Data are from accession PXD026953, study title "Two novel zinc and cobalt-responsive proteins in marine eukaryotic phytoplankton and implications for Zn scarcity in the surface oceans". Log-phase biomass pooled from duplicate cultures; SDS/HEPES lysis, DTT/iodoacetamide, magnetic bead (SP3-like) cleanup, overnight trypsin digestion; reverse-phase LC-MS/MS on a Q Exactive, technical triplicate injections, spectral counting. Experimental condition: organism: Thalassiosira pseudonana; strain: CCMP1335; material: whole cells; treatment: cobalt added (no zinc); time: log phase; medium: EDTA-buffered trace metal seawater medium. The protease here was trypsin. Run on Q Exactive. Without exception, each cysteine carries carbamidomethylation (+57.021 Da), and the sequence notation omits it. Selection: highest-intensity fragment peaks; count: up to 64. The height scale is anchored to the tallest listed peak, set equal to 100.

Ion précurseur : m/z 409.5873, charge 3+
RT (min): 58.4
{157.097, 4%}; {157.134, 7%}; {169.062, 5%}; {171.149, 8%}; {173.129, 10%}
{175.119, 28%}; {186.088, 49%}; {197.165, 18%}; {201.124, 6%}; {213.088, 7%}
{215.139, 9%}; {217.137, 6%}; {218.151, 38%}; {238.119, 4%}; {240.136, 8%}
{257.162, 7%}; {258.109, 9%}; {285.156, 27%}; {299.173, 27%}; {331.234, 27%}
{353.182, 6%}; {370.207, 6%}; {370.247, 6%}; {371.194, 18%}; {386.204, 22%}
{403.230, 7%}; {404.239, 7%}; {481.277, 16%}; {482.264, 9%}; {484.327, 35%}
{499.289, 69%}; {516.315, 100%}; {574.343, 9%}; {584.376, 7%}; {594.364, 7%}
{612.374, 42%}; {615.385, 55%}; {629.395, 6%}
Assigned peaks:
218.151 → y2 +AK
331.234 → y3 +L
516.315 → y5 +GQ
615.385 → y6 +V
257.162 → b2 +KQ
386.204 → b3 +E
499.289 → b4 +L
612.374 → b5 +L
201.124 → y2-NH3
240.136 → b2-NH3
481.277 → b4-H2O
482.264 → b4-NH3
594.364 → b5-H2O
584.376 → a5
157.097 → int. VG
186.088 → int. GQ
258.109 → int. QE
285.156 → int. VGQ
299.173 → int. GQL
353.182 → int. QEL-H2O
370.207 → int. GQLA
371.194 → int. QEL
Assignment: KQELLVGQLAK
Match probability: 0.70
Close rivals: KQELLVGQIAK (0.30)
Mass alone cannot separate the I and L versions.